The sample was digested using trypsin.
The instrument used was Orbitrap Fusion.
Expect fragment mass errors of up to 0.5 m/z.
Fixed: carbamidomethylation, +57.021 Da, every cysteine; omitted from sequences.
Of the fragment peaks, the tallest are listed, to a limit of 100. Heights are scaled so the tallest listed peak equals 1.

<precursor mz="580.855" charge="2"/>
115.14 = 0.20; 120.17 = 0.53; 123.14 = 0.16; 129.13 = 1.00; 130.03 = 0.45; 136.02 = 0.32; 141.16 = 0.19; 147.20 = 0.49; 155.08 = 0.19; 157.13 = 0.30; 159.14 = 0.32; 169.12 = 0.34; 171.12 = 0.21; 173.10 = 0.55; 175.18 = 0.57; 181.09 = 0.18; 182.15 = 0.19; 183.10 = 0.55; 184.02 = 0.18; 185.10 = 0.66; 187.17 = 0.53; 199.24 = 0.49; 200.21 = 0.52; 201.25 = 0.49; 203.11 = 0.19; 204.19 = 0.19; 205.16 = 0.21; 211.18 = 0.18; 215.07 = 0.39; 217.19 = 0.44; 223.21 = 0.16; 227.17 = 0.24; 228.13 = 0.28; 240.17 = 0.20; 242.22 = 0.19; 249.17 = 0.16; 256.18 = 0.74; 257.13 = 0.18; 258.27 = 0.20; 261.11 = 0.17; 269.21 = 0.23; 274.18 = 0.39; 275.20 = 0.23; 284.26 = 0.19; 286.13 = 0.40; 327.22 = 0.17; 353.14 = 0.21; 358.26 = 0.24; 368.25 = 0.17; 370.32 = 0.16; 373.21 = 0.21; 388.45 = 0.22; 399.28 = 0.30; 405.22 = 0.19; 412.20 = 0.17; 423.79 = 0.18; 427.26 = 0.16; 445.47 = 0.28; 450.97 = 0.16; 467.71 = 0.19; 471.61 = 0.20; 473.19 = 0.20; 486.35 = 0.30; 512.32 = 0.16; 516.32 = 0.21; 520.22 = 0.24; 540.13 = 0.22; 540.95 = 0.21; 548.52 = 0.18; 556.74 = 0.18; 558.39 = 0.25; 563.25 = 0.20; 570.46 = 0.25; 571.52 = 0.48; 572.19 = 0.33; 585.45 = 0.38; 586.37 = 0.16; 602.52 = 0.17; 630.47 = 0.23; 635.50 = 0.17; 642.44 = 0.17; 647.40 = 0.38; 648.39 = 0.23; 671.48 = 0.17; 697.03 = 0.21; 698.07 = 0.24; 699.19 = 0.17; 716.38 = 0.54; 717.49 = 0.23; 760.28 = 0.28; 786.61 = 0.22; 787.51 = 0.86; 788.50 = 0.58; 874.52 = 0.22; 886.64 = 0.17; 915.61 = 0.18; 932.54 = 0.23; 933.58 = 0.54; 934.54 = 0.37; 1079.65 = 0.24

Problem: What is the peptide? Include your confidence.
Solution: QVFDIIGIKK [99%]

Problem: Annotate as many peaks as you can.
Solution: 147.20 is y1 | 388.45 is y3 | 445.47 is y4 | 558.39 is y5 | 671.48 is y6 | 786.61 is y7 | 933.58 is y8 | 228.13 is b2 | 716.38 is b6 | 886.64 is b8 | 129.13 is y1-H2O | 370.32 is y3-H2O | 427.26 is y4-H2O | 915.61 is y8-H2O | 211.18 is b2-NH3 | 358.26 is b3-NH3 | 473.19 is b4-NH3 | 200.21 is a2 | 571.52 is p-H2O++ | 120.17 is immonium F | 717.49 is b6 13C | 934.54 is y8 13C

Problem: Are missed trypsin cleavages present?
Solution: Yes; the enzyme missed 1, after K9.

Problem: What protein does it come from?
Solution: Aspartate--tRNA ligase (aspS, P57401), residues 498 to 507.